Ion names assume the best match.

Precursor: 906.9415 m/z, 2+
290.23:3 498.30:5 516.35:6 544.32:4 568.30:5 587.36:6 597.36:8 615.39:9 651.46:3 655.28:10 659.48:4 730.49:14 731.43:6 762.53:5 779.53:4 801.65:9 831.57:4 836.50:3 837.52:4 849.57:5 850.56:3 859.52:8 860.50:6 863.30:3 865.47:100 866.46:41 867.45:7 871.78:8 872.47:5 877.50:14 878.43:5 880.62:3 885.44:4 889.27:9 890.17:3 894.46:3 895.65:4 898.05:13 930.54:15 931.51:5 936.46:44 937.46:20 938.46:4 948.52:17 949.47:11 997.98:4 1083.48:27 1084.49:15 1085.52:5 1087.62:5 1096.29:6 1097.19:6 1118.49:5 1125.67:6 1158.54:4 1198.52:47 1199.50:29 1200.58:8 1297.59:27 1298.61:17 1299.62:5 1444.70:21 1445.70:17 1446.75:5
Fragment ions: 290.23 y2 +DR | 568.30 y4 +YD | 655.28 y5 +S | 865.47 y7 +PL | 936.46 y8 +A | 1083.48 y9 +F | 1198.52 y10 +D | 1297.59 y11 +V | 1444.70 y12 +F | 779.53 y13++ +I | 871.78 y15++ +PS | 516.35 b5 | 615.39 b6 +V | 730.49 b7 +D | 877.50 b8 +F | 948.52 b9 +A | 1158.54 b11 +PL | 498.30 b5-H2O | 597.36 b6-H2O | 859.52 b8-H2O | 930.54 b9-H2O | 587.36 a6 | 849.57 a8 | 898.05 precursor-H2O++ | 731.43 b7 isotope | 866.46 y7 isotope | 878.43 b8 isotope | 937.46 y8 isotope | 949.47 b9 isotope | 1084.49 y9 isotope | 1199.50 y10 isotope | 1298.61 y11 isotope | 1445.70 y12 isotope
Candidate: APSIFVDFAPLSYDDR (0.99)
Modified residues: none; Chemical formula: C84H121N19O26; Theoretical neutral mass: 1811.8730 Da; Precursor mass error: -2.5 ppm

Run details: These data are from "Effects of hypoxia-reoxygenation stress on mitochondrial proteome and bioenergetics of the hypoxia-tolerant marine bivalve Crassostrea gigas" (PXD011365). The sample was prepared from Magallana gigas. Sample conditions: material: gill mitochondria; extract: phosphoprotein-enriched mitochondrial proteins. Enzymatic digestion was performed using trypsin. Dissociation method: CID. Fragments were measured at unit resolution, so match them within 0.5 m/z.